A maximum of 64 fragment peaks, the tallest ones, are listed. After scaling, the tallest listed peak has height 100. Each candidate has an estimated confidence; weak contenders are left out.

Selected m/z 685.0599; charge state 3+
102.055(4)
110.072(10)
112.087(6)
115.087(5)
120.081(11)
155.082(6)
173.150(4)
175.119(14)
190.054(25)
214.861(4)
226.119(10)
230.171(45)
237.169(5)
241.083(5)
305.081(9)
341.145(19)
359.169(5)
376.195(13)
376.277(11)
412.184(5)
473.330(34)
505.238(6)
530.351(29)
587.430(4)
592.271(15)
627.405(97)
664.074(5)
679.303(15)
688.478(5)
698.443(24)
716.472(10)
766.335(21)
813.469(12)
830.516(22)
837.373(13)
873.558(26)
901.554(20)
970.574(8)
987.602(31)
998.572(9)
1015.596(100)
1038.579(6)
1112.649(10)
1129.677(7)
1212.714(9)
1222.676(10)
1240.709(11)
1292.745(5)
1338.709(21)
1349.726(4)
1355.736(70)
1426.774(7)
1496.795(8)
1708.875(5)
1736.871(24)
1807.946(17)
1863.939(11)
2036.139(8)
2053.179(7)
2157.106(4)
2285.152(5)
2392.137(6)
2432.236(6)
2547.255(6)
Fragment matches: 376.277 [y1], 473.330 [y2], 237.169 [y2^2], 530.351 [y3], 627.405 [y4], 698.443 [y5], 813.469 [y6], 1038.579 [y8], 587.430 [b1], 716.472 [b2], 830.516 [b3], 901.554 [b4], 1015.596 [b5], 1112.649 [b6], 1240.709 [b7], 1355.736 [b8], 1426.774 [b9], 998.572 [b5-NH3], 1338.709 [b8-NH3], 688.478 [a2], 873.558 [a4], 987.602 [a5], 1212.714 [a7], 2053.179 [precursor], 155.082 [PG internal], 226.119 [PQ internal], 341.145 [PQD internal], 412.184 [PQDA internal], 102.055 [imm(E)], 230.171 [tag ion]
Putative peptide: [TMT6plex]-K[TMT6plex]ENANPQDAPGPK[TMT6plex]
Confidence: very strong
Lower-ranked matches: -
Chemical formula: C81[13C]12H152N21[15N]3O27; Precursor error: +0.3 ppm; Bond coverage: 12 of 12; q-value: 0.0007; Protein match: APC membrane recruitment protein 1 (AMER1, Q5JTC6); Protein positions: 226-238; Species: Homo sapiens; Residues the ladder does not order: none

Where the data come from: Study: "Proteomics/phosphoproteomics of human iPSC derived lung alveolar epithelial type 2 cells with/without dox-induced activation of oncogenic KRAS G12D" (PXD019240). The sample was taken from Homo sapiens. The sample: strain: iPSC line with NKX2-1 GFP and SFTPC tdTomato reporters; material: iPSC-derived alveolar epithelial type 2 cells; genotype: doxycycline-inducible KRAS G12D in AAVS1; extract: whole proteome; tmt mix: doxycycline vs vehicle. Peptides were generated by digestion with trypsin. Instrument | Q Exactive HF-X. Fragment peaks have been charge-reduced to 1+ wherever their charge could be determined.